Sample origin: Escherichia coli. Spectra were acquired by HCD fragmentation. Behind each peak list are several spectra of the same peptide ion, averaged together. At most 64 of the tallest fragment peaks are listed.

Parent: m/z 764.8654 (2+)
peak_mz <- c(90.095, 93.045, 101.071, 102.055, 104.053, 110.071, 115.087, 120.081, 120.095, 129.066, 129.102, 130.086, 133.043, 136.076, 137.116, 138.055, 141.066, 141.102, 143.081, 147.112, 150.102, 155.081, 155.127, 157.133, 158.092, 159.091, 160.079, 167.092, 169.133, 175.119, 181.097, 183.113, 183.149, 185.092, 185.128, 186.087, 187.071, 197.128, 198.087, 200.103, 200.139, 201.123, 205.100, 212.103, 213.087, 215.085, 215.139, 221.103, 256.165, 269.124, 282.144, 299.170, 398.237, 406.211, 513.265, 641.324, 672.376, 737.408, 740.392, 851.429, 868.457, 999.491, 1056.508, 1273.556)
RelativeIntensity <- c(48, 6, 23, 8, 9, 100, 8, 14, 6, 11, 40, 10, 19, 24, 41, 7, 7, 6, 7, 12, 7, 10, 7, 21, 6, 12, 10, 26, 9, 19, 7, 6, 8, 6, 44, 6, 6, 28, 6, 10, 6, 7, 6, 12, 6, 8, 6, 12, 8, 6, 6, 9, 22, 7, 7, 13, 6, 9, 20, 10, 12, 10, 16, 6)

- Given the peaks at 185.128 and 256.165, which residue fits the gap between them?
  The distance between the peaks is 71.037, which fits the residue mass of alanine (A), 71.037.

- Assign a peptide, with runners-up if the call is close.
  IAAGC(+57.02)GMQVQDVNR(+10.01)
Confidence: 99%
Not ruled out: n/a

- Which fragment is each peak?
  101.071 imm Q, 104.053 imm M, 133.043 imm C(cam), 157.133 a(2), 185.128 b(2), 200.103 int AAG, 256.165 b(3), 282.144 y(2)-17, 299.170 y(2), 398.237 y(3), 513.265 y(4), 641.324 y(5), 740.392 y(6), 851.429 y(7)-17, 868.457 y(7), 999.491 y(8), 1056.508 y(9), 1273.556 y(11)